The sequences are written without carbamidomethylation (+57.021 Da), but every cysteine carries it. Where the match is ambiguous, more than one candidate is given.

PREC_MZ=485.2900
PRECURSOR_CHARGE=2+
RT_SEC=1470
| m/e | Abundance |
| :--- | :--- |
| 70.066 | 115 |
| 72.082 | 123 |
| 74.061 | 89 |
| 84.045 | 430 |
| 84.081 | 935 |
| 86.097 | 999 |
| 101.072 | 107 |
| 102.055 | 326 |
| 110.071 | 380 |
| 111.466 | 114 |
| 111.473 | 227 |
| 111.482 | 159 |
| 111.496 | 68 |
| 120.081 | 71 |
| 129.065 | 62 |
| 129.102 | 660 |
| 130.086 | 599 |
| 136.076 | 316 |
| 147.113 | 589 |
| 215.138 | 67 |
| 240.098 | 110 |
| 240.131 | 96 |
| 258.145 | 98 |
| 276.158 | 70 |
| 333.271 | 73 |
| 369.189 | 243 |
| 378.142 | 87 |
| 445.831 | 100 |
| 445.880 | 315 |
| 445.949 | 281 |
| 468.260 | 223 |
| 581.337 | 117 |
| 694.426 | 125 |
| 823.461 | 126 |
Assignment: RPDVILEK
Confidence: 0.99
Lower-ranked matches: -
Matched intensity: 68%; Cleavages seen: 5 of 7; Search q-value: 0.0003; Organism: Homo sapiens; Observed mass: 968.565 Da
Annotation: imm P at 70.066 | imm V at 72.082 | imm E-18 at 84.045 | imm K-17 at 84.081 | imm L/I at 86.097 | imm E at 102.055 | y1-18 at 129.102 | y1-17 at 130.086 | y1 at 147.113 | y2-18 at 258.145 | y2 at 276.158 | b3 at 369.189 | b4 at 468.260 | b5 at 581.337 | b6 at 694.426 | b7 at 823.461

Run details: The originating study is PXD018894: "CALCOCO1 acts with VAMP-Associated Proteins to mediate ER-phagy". The sample was taken from Homo sapiens. GFP immunoprecipitation (µMACS), SDS-PAGE, in-gel reduction, alkylation and trypsin digestion, C18 tip cleanup; EASY-nLC1000 with 50 cm C18 EASY-Spray column, 50 min gradient; Q Exactive, data-dependent Top10. Sample details: strain: Flp-In T-REx HEK293; material: cell lysate; genotype: stable expression of EGFP-CALCOCO1; treatment: bait: EGFP-CALCOCO1; extract: GFP immunoprecipitate. Peptides were generated by digestion with trypsin. For these measurements the instrument was Q Exactive and fragmentation was done by HCD.